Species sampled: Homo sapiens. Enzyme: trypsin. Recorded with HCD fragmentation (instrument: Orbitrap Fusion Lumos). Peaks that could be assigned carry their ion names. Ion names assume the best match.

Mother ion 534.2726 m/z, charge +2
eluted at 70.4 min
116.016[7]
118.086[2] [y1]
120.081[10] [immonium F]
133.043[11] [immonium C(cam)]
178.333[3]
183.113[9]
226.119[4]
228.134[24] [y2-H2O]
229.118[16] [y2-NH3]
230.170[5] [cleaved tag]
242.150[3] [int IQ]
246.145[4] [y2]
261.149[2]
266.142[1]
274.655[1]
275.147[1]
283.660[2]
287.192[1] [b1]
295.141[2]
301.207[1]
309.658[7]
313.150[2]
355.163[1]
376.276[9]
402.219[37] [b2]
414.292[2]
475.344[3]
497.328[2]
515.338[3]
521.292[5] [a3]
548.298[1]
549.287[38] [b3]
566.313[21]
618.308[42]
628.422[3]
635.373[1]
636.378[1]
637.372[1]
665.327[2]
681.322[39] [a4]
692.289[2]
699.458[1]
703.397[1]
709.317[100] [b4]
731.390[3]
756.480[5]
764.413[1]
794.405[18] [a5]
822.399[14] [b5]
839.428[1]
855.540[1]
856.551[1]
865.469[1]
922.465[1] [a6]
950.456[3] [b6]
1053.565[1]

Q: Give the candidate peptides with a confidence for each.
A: [+229.1629]-GDFC[+57.0215]IQV
Posterior probability: 0.99

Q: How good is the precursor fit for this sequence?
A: Using the theoretical m/z of 534.2733, one obtains an error of -1.3 ppm.

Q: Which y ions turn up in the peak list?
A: y1 and y2.

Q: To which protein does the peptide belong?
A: Putative nucleoside diphosphate kinase (NME2P1, O60361), residues 91 to 97; the same sequence is also encoded elsewhere (other genes: 2).